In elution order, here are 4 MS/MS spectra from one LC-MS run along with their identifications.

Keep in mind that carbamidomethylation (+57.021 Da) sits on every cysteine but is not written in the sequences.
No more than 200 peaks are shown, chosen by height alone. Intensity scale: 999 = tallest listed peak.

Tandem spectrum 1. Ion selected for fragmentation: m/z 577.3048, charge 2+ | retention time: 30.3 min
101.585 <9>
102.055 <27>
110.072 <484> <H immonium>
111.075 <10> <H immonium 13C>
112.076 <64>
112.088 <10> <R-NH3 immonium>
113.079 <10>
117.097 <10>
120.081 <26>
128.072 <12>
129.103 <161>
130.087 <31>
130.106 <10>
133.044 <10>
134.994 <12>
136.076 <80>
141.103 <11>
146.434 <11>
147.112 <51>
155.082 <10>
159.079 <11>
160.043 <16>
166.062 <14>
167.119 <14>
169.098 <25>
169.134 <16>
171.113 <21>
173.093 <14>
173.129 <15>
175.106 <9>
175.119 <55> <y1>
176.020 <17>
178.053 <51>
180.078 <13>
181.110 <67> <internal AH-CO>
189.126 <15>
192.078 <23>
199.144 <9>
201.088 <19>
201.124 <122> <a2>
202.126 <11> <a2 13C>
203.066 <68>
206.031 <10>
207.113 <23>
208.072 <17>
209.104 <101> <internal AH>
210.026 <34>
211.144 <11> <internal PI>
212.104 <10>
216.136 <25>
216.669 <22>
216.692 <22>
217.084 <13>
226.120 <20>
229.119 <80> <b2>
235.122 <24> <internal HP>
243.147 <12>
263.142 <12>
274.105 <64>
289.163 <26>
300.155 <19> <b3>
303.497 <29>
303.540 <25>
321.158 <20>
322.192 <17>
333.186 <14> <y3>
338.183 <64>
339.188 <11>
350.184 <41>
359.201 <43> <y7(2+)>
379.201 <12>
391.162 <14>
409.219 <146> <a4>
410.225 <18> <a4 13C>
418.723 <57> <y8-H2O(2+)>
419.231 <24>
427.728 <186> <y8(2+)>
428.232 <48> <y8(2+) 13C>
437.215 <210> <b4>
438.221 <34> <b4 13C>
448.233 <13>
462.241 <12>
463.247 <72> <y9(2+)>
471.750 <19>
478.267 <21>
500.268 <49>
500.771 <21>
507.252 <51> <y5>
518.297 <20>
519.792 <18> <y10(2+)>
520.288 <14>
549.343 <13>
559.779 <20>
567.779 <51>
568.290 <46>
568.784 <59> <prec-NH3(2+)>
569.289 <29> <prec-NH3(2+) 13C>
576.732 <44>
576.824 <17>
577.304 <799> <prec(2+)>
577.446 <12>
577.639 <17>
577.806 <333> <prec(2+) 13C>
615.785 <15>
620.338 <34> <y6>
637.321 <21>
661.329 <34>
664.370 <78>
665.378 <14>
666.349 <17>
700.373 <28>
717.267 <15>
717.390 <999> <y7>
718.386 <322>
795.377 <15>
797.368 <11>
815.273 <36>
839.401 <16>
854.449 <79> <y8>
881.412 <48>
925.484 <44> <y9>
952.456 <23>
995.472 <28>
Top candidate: DIAHPISSGTR, probability 99%
Explained intensity: 62%
Residues whose order the peaks leave open: G9-T10

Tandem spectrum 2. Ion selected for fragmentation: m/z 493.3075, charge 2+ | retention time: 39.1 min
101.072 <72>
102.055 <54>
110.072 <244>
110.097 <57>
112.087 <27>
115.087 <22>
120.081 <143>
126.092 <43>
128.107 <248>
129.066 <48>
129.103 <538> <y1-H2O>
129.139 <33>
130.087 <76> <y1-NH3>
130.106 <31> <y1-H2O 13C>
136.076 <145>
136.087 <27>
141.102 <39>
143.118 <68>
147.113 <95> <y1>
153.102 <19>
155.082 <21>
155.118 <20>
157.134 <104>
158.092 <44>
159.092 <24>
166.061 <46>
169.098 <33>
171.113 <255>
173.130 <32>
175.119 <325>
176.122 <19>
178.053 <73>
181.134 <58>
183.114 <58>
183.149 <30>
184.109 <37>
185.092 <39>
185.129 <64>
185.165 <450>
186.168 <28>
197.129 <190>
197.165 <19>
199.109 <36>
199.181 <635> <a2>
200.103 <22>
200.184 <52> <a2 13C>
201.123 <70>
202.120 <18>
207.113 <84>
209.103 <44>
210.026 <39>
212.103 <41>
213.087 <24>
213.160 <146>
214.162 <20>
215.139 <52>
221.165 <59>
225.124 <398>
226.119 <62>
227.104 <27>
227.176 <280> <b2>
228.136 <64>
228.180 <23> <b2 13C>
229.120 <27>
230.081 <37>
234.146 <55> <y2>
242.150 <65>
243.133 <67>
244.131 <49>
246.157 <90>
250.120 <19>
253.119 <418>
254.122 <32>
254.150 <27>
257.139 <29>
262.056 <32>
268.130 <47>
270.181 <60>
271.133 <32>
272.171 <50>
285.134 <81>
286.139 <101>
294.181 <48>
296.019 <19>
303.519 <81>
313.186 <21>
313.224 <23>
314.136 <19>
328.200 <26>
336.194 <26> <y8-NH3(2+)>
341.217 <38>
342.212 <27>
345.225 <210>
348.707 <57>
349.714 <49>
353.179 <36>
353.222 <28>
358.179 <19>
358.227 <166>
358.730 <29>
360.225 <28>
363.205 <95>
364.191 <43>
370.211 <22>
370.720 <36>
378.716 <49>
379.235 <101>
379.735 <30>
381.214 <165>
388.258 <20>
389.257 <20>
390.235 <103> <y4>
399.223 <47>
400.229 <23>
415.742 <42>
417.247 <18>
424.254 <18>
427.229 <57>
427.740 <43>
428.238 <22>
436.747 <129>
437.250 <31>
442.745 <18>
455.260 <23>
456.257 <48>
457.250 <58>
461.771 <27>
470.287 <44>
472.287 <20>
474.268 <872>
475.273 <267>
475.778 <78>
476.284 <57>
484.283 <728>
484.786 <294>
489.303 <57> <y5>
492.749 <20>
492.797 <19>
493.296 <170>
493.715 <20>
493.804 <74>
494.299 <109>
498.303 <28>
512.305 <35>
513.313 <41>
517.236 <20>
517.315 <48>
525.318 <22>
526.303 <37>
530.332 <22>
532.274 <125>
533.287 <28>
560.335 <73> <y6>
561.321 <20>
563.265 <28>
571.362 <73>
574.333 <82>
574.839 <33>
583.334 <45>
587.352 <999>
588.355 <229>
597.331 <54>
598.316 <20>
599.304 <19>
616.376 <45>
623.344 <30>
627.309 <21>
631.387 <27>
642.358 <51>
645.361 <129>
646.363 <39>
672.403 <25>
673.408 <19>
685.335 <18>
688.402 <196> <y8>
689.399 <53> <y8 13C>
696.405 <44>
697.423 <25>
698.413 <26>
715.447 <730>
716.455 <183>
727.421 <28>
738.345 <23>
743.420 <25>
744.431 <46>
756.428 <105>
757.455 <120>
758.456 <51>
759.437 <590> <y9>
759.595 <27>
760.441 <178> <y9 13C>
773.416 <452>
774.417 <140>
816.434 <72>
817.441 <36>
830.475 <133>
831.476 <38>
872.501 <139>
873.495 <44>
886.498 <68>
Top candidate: LLAGAAVGVSK, probability 90%
Explained intensity: 16%
Residues whose order the peaks leave open: G4-A5, G8-V9

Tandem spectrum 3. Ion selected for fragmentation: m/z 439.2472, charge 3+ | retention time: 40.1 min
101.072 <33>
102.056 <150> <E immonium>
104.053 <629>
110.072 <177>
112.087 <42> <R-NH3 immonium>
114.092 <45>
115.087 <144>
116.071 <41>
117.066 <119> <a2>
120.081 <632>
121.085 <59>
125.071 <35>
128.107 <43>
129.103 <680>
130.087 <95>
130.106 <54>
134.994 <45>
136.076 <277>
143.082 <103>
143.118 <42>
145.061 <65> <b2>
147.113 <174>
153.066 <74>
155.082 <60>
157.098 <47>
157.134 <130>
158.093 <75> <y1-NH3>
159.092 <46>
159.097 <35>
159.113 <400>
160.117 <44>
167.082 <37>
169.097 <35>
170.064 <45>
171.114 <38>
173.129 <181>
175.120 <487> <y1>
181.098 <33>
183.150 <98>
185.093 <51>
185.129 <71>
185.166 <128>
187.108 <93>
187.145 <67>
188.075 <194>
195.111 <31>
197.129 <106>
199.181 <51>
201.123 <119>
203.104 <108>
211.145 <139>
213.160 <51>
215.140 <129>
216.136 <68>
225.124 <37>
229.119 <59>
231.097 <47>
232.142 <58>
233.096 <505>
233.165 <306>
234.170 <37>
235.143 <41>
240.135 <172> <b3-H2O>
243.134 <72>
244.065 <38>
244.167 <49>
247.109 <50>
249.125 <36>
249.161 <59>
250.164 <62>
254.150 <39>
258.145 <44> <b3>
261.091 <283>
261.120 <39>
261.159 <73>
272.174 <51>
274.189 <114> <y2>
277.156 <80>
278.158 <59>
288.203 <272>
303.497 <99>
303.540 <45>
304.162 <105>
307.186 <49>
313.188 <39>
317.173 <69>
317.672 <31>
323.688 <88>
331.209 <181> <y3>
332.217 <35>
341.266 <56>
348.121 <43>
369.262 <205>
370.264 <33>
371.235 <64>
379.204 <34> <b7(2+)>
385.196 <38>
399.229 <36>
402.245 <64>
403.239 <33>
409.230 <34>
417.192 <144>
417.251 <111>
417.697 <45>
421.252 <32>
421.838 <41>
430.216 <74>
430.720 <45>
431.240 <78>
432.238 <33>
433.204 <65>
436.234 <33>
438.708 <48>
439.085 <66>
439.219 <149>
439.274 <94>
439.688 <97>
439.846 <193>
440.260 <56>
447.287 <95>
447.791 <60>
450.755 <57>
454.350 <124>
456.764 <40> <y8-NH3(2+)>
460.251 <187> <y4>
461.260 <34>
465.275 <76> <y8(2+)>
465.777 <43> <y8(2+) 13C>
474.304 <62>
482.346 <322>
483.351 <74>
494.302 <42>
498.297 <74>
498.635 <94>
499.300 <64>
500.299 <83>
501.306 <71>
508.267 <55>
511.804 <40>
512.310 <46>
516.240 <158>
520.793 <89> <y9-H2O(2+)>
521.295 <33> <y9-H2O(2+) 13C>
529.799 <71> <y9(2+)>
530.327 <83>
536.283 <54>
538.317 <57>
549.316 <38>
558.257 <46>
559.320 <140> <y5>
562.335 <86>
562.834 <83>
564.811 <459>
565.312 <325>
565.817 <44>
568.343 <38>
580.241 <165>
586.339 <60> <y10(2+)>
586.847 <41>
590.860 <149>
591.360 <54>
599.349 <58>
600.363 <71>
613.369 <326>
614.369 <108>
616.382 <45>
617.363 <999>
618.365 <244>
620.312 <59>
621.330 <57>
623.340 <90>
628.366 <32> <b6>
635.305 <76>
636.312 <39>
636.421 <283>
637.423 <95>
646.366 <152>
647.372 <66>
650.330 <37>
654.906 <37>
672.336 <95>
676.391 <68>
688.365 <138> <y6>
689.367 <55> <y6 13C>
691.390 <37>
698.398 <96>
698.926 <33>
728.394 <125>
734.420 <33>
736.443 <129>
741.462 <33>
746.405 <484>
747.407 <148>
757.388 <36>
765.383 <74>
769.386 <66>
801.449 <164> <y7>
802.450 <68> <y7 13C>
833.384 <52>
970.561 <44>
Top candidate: GSLEKIEVEGVR, probability 90%
Explained intensity: 13%
Residues whose order the peaks leave open: G1-S2

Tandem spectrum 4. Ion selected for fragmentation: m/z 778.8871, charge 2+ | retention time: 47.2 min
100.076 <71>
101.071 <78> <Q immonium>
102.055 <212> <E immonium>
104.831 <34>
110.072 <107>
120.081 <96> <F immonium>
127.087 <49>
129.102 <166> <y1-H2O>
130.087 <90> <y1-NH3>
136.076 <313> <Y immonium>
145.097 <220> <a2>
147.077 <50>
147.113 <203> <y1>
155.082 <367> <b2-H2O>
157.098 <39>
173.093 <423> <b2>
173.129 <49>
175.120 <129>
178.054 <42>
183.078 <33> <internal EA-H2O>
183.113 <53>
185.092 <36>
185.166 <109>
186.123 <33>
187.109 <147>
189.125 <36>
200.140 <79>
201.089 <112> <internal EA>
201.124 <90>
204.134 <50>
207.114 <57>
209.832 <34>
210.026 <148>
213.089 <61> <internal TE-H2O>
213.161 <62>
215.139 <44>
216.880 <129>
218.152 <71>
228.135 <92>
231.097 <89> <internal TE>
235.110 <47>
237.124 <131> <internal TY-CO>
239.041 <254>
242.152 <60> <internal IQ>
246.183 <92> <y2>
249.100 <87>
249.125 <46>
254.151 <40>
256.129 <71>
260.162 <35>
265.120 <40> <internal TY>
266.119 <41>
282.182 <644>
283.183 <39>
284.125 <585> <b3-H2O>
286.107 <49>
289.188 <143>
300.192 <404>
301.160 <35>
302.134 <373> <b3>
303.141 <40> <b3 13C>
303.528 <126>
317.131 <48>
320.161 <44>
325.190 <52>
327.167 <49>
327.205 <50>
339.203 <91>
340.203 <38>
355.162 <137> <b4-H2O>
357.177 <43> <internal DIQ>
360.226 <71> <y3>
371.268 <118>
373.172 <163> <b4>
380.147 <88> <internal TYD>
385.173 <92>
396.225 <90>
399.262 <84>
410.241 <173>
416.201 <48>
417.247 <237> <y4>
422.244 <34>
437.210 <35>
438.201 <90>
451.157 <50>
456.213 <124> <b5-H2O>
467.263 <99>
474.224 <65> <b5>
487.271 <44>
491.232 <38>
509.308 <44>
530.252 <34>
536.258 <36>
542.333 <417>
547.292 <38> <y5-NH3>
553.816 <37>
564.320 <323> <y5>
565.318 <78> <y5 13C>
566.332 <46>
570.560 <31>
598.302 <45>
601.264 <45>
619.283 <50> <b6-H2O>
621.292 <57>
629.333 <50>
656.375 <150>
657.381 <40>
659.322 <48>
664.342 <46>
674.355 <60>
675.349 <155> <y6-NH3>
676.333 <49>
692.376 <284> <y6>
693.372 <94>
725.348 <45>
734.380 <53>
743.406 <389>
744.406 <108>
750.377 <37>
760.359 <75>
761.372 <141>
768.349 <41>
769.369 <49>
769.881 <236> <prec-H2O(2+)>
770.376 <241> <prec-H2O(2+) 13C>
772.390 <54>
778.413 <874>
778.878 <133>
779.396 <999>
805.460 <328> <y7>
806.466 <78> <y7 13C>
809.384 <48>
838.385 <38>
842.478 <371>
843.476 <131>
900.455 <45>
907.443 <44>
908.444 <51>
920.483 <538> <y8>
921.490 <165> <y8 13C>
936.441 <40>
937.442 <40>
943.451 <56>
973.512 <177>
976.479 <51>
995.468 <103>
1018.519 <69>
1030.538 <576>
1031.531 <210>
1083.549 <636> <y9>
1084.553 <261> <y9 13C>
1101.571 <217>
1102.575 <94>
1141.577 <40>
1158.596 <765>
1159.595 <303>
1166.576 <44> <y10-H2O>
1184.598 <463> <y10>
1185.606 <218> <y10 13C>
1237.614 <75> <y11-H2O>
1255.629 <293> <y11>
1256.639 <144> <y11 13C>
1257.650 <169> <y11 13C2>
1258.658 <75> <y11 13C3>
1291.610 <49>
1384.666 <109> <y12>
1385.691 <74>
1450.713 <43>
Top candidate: ATEATYDIQFGNVK, probability 99%
Explained intensity: 42%
Residues whose order the peaks leave open: A1-T2
Probably co-isolated: VSIVGAGMVSNPGVAAK, 2+, precursor 778.93. Ions: b2 187.109, y2 218.152, y3 289.188, b3 300.192, b4 399.262, y6 542.333, y7 656.375, y8 743.406, y9 842.478, y10 973.512, y11 1030.538, y12 1101.571, y13 1158.596

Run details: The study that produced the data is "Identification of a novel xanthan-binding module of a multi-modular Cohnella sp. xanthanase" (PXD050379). organism=Cohnella sp. Recorded for this sample: strain: 56 VKM B-36720; genome: JAZDQE000000000; material: culture supernatant (secretome); extract: in-gel tryptic digest. The digesting enzyme was trypsin. Mass spectrometer Q Exactive HF, fragmentation HCD.